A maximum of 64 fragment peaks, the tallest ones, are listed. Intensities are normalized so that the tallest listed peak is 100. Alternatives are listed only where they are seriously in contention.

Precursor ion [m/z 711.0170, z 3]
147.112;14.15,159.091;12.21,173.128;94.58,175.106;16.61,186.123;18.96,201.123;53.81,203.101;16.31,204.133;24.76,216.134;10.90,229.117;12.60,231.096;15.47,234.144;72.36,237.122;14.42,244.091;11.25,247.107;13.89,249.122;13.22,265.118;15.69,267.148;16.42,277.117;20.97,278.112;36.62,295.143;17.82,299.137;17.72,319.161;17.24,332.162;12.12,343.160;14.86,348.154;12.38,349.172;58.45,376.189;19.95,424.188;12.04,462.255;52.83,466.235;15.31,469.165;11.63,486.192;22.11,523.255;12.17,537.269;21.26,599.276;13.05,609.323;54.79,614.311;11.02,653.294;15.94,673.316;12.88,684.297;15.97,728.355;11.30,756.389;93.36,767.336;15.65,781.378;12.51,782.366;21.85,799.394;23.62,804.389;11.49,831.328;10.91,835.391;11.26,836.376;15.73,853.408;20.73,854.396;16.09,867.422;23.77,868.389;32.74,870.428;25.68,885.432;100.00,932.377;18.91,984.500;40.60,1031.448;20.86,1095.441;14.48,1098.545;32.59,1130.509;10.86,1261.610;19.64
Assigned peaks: {"y7": 885.432, "a2": 173.128, "y6": 756.389, "y2": 234.144, "y3": 349.172, "y5": 609.323, "b2": 201.123, "y4": 462.255, "y8": 984.500, "int YN": 278.112, "y9": 1098.545, "b9": 870.428, "y7-H2O": 867.422, "b8": 799.394, "b8-NH3": 782.366, "int EF": 277.117, "b9-NH3": 853.408, "y10": 1261.610, "int FF": 295.143, "int FF-CO": 267.148, "int NVE": 343.160, "y1": 147.112, "int EF-CO": 249.122, "int VE": 229.117, "b8-H2O": 781.378, "int VEFF": 523.255, "int EFF": 424.188, "b7": 728.355, "int NE": 244.091, "b6": 614.311, "y2-H2O": 216.134, "b11-NH3": 1130.509}
ID: SLIGNENAAYNVEFFLDSK - high
Protein match: Apolipophorins (apolpp, Q9V496)
Species: Drosophila melanogaster
Neutral mass: 2130.029 Da
Likely co-fragmented peptide: TTYTELYYYTM(+15.99)M(+15.99)AFDGK, 3+, precursor 710.64. Ions: b2 203.101, y2 204.133, y3 319.161, y5 537.269, y6 684.297, y8 932.377, y9 1095.441

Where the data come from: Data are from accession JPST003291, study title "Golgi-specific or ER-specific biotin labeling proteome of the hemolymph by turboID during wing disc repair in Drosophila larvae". The sample derives from Drosophila melanogaster. Recorded for this sample: material: larval hemolymph; genotype: fat body Mgat2-V5-TurboID (Golgi-targeted); treatment: wing disc ablation. Proteins were subjected to digestion with trypsin. The mass spectrometer used was Q Exactive, with HCD as the fragmentation method.